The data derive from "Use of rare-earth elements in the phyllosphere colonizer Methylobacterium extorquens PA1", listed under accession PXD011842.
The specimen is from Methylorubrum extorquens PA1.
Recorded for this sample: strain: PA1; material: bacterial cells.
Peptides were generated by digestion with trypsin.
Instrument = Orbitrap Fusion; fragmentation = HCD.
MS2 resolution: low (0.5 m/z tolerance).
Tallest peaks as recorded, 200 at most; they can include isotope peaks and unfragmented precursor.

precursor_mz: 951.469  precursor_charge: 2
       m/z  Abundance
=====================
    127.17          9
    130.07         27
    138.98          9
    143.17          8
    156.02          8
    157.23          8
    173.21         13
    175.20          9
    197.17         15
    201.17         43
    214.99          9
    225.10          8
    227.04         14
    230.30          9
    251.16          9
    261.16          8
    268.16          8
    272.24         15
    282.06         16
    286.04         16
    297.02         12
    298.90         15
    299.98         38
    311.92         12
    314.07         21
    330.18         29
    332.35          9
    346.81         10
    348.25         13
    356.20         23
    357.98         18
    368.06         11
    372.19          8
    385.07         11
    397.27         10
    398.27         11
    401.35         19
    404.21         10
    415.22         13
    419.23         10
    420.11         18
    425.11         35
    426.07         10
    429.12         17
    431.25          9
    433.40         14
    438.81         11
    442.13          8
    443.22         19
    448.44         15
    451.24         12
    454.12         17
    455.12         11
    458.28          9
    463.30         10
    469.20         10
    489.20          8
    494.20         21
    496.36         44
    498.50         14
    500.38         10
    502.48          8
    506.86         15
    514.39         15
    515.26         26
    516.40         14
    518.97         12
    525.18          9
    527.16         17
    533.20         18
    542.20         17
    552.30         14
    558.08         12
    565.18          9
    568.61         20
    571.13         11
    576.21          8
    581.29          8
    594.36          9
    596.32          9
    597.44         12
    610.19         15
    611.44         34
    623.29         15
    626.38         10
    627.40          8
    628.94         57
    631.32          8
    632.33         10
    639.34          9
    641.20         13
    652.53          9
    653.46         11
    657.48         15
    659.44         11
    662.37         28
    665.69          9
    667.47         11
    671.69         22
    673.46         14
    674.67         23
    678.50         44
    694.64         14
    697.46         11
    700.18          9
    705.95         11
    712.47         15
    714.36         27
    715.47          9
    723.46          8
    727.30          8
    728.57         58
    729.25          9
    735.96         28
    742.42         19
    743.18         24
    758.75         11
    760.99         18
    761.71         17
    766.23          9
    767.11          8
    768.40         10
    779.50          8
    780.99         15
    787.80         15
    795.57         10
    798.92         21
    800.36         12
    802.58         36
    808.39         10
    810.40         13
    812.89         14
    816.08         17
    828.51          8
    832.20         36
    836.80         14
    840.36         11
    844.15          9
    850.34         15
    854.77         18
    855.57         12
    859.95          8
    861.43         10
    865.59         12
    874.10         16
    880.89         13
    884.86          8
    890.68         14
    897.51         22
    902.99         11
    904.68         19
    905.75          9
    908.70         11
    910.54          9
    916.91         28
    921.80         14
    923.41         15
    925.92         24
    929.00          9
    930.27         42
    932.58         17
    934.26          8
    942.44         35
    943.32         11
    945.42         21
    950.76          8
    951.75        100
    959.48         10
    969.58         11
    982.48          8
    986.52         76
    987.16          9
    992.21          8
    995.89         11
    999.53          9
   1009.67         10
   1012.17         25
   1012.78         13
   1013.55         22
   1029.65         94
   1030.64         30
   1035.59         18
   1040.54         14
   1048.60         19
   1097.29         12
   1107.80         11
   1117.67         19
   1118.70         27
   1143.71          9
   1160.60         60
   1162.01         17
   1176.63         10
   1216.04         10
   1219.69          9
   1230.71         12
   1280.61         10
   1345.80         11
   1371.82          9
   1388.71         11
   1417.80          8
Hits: no peptide assigned
Observed mass: 1900.923 Da